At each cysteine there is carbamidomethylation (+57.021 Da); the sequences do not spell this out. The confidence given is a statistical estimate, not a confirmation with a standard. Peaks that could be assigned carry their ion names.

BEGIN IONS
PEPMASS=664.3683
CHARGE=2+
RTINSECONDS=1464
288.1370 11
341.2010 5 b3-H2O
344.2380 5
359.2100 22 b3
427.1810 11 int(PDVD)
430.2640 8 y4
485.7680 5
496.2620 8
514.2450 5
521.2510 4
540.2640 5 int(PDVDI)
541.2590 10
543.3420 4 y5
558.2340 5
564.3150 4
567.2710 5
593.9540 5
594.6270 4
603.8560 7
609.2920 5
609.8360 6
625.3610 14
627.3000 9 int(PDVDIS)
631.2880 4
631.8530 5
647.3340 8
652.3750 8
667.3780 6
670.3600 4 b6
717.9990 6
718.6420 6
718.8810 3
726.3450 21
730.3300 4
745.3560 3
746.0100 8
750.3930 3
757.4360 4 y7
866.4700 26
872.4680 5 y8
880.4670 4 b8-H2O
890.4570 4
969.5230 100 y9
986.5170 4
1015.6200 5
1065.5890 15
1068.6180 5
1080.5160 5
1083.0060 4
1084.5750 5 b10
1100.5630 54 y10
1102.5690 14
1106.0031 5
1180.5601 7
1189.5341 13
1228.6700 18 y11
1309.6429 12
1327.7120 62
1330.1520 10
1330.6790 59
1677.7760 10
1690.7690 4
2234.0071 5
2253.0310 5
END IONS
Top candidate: VKMPDVDISVPK - 99%
Formula: C59H102N14O18S; Precursor error: +0.2 ppm; Backbone bonds with an ion: 9 of 11; Protein: Neuroblast differentiation-associated protein AHNAK (AHNAK, Q09666)

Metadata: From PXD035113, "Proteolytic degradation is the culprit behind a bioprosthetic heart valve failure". Sample origin: Homo sapiens. The protease used was trypsin. MS/MS acquired on maXis.